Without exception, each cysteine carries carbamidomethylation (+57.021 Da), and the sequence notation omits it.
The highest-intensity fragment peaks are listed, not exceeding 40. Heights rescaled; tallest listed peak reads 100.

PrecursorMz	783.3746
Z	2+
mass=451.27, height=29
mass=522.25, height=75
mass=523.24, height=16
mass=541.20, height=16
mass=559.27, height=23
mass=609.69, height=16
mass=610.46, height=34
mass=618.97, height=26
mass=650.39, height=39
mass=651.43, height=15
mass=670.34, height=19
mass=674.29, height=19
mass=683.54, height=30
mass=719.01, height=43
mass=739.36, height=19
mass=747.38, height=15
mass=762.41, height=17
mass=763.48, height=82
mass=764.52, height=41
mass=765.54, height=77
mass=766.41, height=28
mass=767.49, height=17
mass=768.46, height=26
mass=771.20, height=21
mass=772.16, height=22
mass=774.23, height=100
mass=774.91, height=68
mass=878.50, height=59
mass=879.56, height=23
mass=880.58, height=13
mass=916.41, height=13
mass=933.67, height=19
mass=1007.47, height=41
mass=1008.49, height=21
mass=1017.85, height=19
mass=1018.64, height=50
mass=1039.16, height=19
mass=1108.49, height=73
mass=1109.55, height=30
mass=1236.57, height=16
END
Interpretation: [Acetyl]-SAEQTEDLKAFER
ID confidence: 0.99
Mods: acetylation on the N-terminus
Theoretical neutral mass: 1564.7369 Da
Precursor mass error: -1.4 ppm
Bonds covered: 10 of 12
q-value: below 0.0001
Precursor neutral mass: 1564.735 Da
Order not shown by the fragments: F11-R13
What each peak is:
ion	m/z
y3+	451.27
y4+	522.25
y5+	650.39
y6+	763.48
y7+	878.50
y8+	1007.47
y9+	1108.49
y10+	1236.57
y10++	618.97
y11++	683.54
y12++	719.01
b5+	559.27
b8+	916.41
b5-H2O+	541.20
b6-H2O+	670.34
precursor-H2O++	774.23
y4+ isotope	523.24
y5+ isotope	651.43
y6+ isotope	764.52
y7+ isotope	879.56
y8+ isotope	1008.49
y9+ isotope	1109.55

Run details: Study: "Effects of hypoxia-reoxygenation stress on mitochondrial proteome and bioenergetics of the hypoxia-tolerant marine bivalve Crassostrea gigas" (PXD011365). Taxonomy: Magallana gigas. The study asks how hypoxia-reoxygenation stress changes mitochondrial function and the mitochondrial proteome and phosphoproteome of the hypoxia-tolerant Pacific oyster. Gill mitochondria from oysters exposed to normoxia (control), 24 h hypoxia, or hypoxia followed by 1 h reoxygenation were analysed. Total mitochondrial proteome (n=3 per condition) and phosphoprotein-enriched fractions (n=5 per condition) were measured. Cleavage enzyme: trypsin. The fragment scans are low resolution (about ±0.5 m/z).